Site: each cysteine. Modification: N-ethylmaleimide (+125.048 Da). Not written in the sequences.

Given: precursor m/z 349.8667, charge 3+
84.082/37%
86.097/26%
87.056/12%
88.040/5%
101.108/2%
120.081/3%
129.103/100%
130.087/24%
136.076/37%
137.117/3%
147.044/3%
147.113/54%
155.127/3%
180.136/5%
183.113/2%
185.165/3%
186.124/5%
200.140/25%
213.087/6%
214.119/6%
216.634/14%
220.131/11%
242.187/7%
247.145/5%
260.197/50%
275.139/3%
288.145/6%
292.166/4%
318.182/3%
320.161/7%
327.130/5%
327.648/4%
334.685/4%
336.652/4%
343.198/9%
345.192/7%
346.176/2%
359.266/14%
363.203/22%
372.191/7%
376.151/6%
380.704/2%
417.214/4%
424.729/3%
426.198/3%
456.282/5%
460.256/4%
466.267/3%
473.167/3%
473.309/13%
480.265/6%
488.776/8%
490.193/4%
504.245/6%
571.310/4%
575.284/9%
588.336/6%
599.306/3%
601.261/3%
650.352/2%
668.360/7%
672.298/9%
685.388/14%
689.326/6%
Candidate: AKYPDNVLK
Est. probability: 0.99
Modifications: none; Elemental formula: C48H78N12O14; Calculated monoisotopic mass: 1046.5760 Da; Mass error: +2.1 ppm; Bond coverage: 8 of 8; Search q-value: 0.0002
Fragment ions: 84.082 [imm. K-NH3], 86.097 [imm. L/I], 87.056 [imm. N], 88.040 [imm. D], 101.108 [imm. K], 129.103 [y1-H2O+], 130.087 [y1-NH3+], 136.076 [imm. Y], 147.113 [y1+], 180.136 [y3++], 183.113 [b2-NH3+], 186.124 [int. NV-CO], 200.140 [b2+], 213.087 [int. PD], 214.119 [int. NV], 242.187 [y2-H2O+], 260.197 [y2+], 288.145 [b5++], 292.166 [int. KY], 327.130 [int. PDN], 334.685 [y6-NH3++], 336.652 [b6-NH3++], 343.198 [y6++], 345.192 [b3-H2O+], 346.176 [b3-NH3+], 359.266 [y3+], 363.203 [b3+], 376.151 [int. YPD], 424.729 [y7++], 426.198 [int. PDNV], 456.282 [y4-NH3+], 460.256 [b4+], 473.309 [y4+], 480.265 [y8-NH3++], 488.776 [y8++], 490.193 [int. YPDN], 504.245 [int. KYPD], 571.310 [y5-NH3+], 575.284 [b5+], 588.336 [y5+], 668.360 [y6-NH3+], 672.298 [b6-NH3+], 685.388 [y6+], 689.326 [b6+]

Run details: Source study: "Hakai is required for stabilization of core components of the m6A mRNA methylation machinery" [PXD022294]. Sample origin: Drosophila melanogaster. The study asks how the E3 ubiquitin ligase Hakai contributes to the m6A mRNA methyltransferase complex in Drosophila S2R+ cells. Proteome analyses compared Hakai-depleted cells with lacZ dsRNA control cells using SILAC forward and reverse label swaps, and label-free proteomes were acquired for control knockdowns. Experimental condition: strain: S2R+; material: cells; silac mix: Hakai knockdown (heavy) vs lacZ control knockdown (light), forward. Digest: trypsin. Data were collected with HCD fragmentation on Q Exactive Plus.